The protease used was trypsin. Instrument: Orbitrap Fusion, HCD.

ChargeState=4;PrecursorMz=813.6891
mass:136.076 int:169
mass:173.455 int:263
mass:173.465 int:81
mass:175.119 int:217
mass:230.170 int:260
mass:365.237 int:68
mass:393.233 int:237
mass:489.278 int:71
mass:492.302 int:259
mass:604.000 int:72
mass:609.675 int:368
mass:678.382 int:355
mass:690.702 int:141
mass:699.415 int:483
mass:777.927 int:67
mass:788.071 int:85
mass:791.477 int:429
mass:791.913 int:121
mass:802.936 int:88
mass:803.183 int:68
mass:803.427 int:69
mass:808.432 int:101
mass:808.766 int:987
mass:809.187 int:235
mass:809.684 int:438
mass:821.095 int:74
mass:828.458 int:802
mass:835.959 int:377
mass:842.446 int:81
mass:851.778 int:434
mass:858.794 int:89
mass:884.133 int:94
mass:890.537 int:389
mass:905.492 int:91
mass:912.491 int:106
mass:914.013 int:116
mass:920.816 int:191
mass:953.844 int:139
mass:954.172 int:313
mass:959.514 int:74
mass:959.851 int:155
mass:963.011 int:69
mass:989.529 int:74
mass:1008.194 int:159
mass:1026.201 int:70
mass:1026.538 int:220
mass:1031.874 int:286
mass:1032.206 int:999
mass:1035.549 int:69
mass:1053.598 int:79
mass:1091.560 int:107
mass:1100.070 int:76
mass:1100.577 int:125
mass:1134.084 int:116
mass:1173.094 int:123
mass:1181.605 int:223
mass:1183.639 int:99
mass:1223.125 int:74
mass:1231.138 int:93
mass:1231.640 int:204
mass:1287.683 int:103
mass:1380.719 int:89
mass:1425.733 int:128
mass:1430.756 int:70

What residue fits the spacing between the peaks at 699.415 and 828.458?
A residue mass of 129.043, that of glutamate (E), matches the observed gap of 129.043.

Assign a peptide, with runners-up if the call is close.
1) [+229.1629]-YVWLVYEQDRPLK[+229.1629]C[+57.0215]DEPILSNR: 99%

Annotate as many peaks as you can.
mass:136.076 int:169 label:immonium Y
mass:173.455 int:263 label:unassigned
mass:173.465 int:81 label:unassigned
mass:175.119 int:217 label:y1
mass:230.170 int:260 label:whole tag
mass:365.237 int:68 label:a1
mass:393.233 int:237 label:b1
mass:489.278 int:71 label:y4
mass:492.302 int:259 label:b2
mass:604.000 int:72 label:unassigned
mass:609.675 int:368 label:y13^3
mass:678.382 int:355 label:b3
mass:690.702 int:141 label:y15^3
mass:699.415 int:483 label:y6
mass:777.927 int:67 label:unassigned
mass:788.071 int:85 label:y17^3
mass:791.477 int:429 label:unassigned
mass:791.913 int:121 label:unassigned
mass:802.936 int:88 label:unassigned
mass:803.183 int:68 label:unassigned
mass:803.427 int:69 label:unassigned
mass:808.432 int:101 label:unassigned
mass:808.766 int:987 label:b15^3
mass:809.187 int:235 label:prec-H2O^4
mass:809.684 int:438 label:unassigned
mass:821.095 int:74 label:y18^3
mass:828.458 int:802 label:y7
mass:835.959 int:377 label:y12^2
mass:842.446 int:81 label:unassigned
mass:851.778 int:434 label:b16^3
mass:858.794 int:89 label:y19^3
mass:884.133 int:94 label:b17^3
mass:890.537 int:389 label:b5
mass:905.492 int:91 label:y13-NH3^2
mass:912.491 int:106 label:unassigned
mass:914.013 int:116 label:y13^2
mass:920.816 int:191 label:y20^3
mass:953.844 int:139 label:y21^3
mass:954.172 int:313 label:y21^3 isotope
mass:959.514 int:74 label:b19^3
mass:959.851 int:155 label:b19^3 isotope
mass:963.011 int:69 label:y14-NH3^2
mass:989.529 int:74 label:unassigned
mass:1008.194 int:159 label:unassigned
mass:1026.201 int:70 label:unassigned
mass:1026.538 int:220 label:b21^3
mass:1031.874 int:286 label:unassigned
mass:1032.206 int:999 label:unassigned
mass:1035.549 int:69 label:y15^2
mass:1053.598 int:79 label:b6
mass:1091.560 int:107 label:y16-NH3^2
mass:1100.070 int:76 label:y16^2
mass:1100.577 int:125 label:y16^2 isotope
mass:1134.084 int:116 label:unassigned
mass:1173.094 int:123 label:y17-NH3^2
mass:1181.605 int:223 label:y17^2
mass:1183.639 int:99 label:unassigned
mass:1223.125 int:74 label:unassigned
mass:1231.138 int:93 label:y18^2
mass:1231.640 int:204 label:y18^2 isotope
mass:1287.683 int:103 label:y19^2
mass:1380.719 int:89 label:y20^2
mass:1425.733 int:128 label:b9
mass:1430.756 int:70 label:unassigned

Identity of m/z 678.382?
That peak, m/z 678.382, is b3: the first 3 residues (YVW), charge 1+.

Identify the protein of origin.
Phosphatidylethanolamine-binding protein 1 (PEBP1, P30086), residues 120 to 141.

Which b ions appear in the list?
b1, b2, b3, b5, b6, b9, b15, b16, b17, b19 and b21.

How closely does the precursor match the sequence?
Calculated m/z 813.6876 implies an error of +1.8 ppm.